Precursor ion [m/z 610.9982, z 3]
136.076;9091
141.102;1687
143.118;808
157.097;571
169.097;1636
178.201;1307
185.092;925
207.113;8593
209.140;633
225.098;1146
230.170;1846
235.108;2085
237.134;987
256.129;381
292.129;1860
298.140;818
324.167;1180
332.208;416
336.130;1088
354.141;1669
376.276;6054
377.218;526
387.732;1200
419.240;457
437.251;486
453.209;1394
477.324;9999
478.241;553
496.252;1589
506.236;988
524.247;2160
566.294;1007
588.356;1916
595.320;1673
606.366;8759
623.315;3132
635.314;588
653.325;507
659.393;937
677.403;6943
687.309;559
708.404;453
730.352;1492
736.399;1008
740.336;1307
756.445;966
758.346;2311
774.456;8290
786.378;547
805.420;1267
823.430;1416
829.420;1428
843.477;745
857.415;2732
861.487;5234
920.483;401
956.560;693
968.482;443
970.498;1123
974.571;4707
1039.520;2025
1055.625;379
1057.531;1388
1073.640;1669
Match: AYGIESHVLSPAETK(tmt)
Conf.: secure, 99%
Calculated mass: 1829.9726 Da
Precursor error: +0.1 ppm
Matched intensity: 84%
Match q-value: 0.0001
Protein's organism: Mus musculus
Residues the ladder does not order: A1-Y2, I4-H7
Fragment annotation: Y immonium (136.076) | int PA-CO (141.102) | int SP-CO (157.097) | int PA (169.097) | int SP (185.092) | a2 (207.113) | int HV-CO (209.140) | int SH (225.098) | intact tag (230.170) | b2 (235.108) | int HV (237.134) | int SPA (256.129) | b3 (292.129) | int PAE (298.140) | int SHV (324.167) | int ESH-H2O (336.130) | int ESH (354.141) | y1 (376.276) | y5 2+ (387.732) | int SHVL (437.251) | int ESHV (453.209) | y2 (477.324) | y3-H2O (588.356) | y3 (606.366) | y4-H2O (659.393) | y4 (677.403) | a7 (730.352) | b7-H2O (740.336) | y5-H2O (756.445) | b7 (758.346) | y5 (774.456) | a8 (829.420) | y6-H2O (843.477) | b8 (857.415) | y6 (861.487) | y7-H2O (956.560) | b9 (970.498) | y7 (974.571) | b10-H2O (1039.520) | y8-H2O (1055.625) | b10 (1057.531) | y8 (1073.640)

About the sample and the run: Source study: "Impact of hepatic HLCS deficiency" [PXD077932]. Sample species: Mus musculus. Experimental condition: run type: fraction series; material: liver; genotype: Hlcs floxed; time: 24 h fasted; tmt mix: eGFP-injected control and iCre-injected Hlcs liver knockout; fraction: 19. The digest was prepared with trypsin. Instrument: Orbitrap Fusion Lumos; fragmentation: HCD.